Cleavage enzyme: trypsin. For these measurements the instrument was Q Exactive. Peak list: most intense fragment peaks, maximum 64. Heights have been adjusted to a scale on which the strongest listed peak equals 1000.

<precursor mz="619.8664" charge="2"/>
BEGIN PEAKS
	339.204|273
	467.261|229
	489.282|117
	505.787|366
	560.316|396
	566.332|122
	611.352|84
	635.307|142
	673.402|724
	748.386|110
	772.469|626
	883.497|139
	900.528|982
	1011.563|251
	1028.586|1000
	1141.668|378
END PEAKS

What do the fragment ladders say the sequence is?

The neutral mass calculated from the precursor m/z 619.8664 and charge 2+ is 1237.718 Da.

The y series is read from the C-terminus and starts from water plus a proton (19.018):
y? 489.282: +470.264 = an unread stretch
y? 560.316: +71.034 = A
y? 673.402: +113.086 = L/I
y? 772.469: +99.067 = V
y? 900.528: +128.059 = Q
y? 1028.586: +128.058 = Q
y? 1141.668: +113.082 = L/I
From: last y ion; to: whole peptide (MH+); difference: 97.06 = P

Starting from a proton (1.007), the b series reads from the N-terminus:
b? 339.204: +338.197 = an unread stretch
b? 467.261: +128.057 = Q
b? 566.332: +99.071 = V

Partial sequence: PLQQVLA<470.264>. Each L may be isoleucine.

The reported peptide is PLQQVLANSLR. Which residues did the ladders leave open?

470.264 = NSLR (calculated 470.260)
Calculated mass 1237.714 Da; observed 1237.718 Da.

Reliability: 99%
Matched peaks: 339.204 [b3] | 467.261 [b4] | 489.282 [y4] | 505.787 [y9-H2O++] | 560.316 [y5] | 566.332 [b5] | 611.352 [p-NH3++] | 673.402 [y6] | 772.469 [y7] | 883.497 [y8-NH3] | 900.528 [y8] | 1011.563 [y9-NH3] | 1028.586 [y9] | 1141.668 [y10]